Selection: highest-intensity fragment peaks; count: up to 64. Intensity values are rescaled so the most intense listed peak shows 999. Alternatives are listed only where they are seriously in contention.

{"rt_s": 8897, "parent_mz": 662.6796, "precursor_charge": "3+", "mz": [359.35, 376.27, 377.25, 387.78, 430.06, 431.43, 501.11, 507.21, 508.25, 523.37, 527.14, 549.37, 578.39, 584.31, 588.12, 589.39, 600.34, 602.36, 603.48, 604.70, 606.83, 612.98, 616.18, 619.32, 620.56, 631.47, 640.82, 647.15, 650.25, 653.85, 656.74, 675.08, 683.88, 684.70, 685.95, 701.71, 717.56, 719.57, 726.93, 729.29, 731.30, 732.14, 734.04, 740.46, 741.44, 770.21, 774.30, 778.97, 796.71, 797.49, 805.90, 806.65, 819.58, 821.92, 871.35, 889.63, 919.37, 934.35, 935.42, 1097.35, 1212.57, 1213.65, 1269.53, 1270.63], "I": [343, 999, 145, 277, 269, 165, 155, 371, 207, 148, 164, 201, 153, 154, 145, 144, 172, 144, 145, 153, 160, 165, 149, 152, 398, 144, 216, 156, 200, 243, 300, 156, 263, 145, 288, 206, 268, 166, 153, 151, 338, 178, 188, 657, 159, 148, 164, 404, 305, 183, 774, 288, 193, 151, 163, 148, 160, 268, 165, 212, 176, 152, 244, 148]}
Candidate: (tmt)-VDVEFDYDGPLMK(tmt)
Probability correct: 99%
Other possibilities: none
Mods: a TMT 6/10/11-plex tag on the N-terminus and a TMT 6/10/11-plex tag on K13
Chemical formula: C85[13C]8H142N16[15N]2O27S
Intensity explained: 55%
Bonds covered: 8 of 12
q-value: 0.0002
Source protein: 4-aminobutyrate aminotransferase, mitochondrial (ABAT, P80404)
Taxon: Homo sapiens
Neutral mass: 1985.017 Da
Peak labels:
359.35  y4++
376.27  y1
377.25  y1 13C
387.78  y5++
507.21  y2
527.14  y7++
549.37  b7++
584.31  y8++
602.36  y3-H2O
606.83  b8++
620.56  y3
656.74  precursor-H2O+++
683.88  b10++
717.56  y4
731.30  b11-H2O++
740.46  b11++
774.30  y5
796.71  b12-H2O++
805.90  b12++
819.58  b5
889.63  y6
934.35  b6
935.42  b6 13C
1097.35  b7
1212.57  b8
1213.65  b8 13C
1269.53  b9
1270.63  b9 13C

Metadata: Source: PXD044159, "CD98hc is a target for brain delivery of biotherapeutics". Organism(s): Homo sapiens. Digestion of the proteins employed trypsin. Which instrument and fragmentation? Orbitrap Fusion and CID. MS2 resolution: low (0.5 m/z tolerance).